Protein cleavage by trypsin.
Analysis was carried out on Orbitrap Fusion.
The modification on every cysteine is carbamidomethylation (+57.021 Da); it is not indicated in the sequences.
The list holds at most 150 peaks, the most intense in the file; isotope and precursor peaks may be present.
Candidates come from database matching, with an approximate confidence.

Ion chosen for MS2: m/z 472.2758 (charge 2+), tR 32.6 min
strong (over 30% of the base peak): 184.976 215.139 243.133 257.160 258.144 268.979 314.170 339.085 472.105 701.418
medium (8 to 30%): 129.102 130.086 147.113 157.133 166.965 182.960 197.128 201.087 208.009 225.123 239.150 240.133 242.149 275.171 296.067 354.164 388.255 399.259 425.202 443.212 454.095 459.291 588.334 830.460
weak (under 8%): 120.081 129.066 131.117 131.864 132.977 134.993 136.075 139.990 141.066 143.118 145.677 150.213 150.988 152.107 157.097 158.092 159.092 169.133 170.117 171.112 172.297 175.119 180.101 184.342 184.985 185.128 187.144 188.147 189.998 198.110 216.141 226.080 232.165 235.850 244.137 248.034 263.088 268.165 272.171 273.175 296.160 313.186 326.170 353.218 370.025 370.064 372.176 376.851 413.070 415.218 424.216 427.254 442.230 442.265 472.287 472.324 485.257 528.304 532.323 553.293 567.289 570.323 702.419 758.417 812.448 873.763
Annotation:
147.113	y1 +K
275.171	y2 +Q
388.255	y3 +I
459.291	y4 +A
588.334	y5 +E
701.418	y6 +L
830.460	y7 +E
243.133	b2 +LE
485.257	b4 +LE
129.102	y1-H2O
130.086	y1-NH3
257.160	y2-H2O
258.144	y2-NH3
442.265	y4-NH3
570.323	y5-H2O
812.448	y7-H2O
225.123	b2-H2O
215.139	a2
157.133	internal-AI-CO
185.128	internal-AI
201.087	internal-EA
242.149	internal-IQ
296.160	internal-LEA-H2O
313.186	internal-AIQ
314.170	internal-LEA
354.164	internal-ELE-H2O
372.176	internal-ELE
427.254	internal-LEAI
442.230	internal-EAIQ
443.212	internal-ELEA
216.141	a2 13C
244.137	b2 13C
702.419	y6 13C
Putative peptide: LELEAIQK (high)
Modified residues: none
Formula: C42H74N10O14
Mass error: -1.6 ppm
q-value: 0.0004
Precursor neutral mass: 942.537 Da
Order taken from the database: none